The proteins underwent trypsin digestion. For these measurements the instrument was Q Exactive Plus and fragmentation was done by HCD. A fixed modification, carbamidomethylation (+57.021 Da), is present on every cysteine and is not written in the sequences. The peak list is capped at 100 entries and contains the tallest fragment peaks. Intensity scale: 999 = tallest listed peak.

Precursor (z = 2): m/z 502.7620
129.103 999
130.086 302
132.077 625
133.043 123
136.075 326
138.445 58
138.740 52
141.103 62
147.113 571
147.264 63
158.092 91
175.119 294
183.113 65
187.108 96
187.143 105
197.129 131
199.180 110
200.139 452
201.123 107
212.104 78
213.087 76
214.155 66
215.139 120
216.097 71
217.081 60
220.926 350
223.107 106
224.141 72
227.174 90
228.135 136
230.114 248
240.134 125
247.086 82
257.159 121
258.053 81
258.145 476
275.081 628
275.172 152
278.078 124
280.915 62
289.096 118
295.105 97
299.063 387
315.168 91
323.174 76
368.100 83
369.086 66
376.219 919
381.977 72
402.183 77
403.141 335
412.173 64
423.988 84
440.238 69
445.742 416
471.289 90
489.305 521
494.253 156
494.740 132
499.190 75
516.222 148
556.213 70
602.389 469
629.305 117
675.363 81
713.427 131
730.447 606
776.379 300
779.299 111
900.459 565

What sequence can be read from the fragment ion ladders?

With a charge of 2+, the precursor at m/z 502.7620 amounts to 1003.509 Da as a neutral molecule.

With water plus a proton (19.018) as the starting point, the y ladder from the C-terminus reads:
y1 147.113: +128.095 = K
y2 275.172: +128.059 = Q
y3 376.219: +101.047 = T
y4 489.305: +113.086 = L/I
y5 602.389: +113.084 = L/I
y6 730.447: +128.058 = Q
Remaining mass between the last y ion and MH+: 274.07 = a gap consistent with C(+57.02) + N

b series, reading in from the N-terminus, initial value a proton (1.007):
b2 275.081: +274.074 = a gap consistent with C(+57.02) + N
b3 403.141: +128.060 = Q
b4 516.222: +113.081 = L/I
b5 629.305: +113.083 = L/I
From the last b ion up to MH+ less water: 357.20 = a stretch of undetermined residues

These steps get as far as [274.074]QLLTQK, leaving the gaps open. I and L are not distinguished.

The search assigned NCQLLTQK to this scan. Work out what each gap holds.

NC[Carbamidomethyl] weighs 274.074, for the gap of 274.074.
Peptide mass: 1003.512 Da (calculated).

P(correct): 99%
Fragment ions: 147.113 [y1]; 275.172 [y2]; 376.219 [y3]; 489.305 [y4]; 602.389 [y5]; 730.447 [y6]; 445.742 [y7²⁺]; 275.081 [b2]; 403.141 [b3]; 516.222 [b4]; 629.305 [b5]; 129.103 [y1-H2O]; 130.086 [y1-NH3]; 257.159 [y2-H2O]; 258.145 [y2-NH3]; 471.289 [y4-H2O]; 258.053 [b2-NH3]; 247.086 [a2]; 494.253 [precursor-NH3²⁺]; 187.143 [int LT-CO]; 197.129 [int LT-H2O]; 199.180 [int LL-CO]; 212.104 [int TQ-H2O]; 215.139 [int LT]; 227.174 [int LL]; 230.114 [int TQ]; 289.096 [int CQ]; 402.183 [int CQL]; 133.043 [Imm-C(cam)]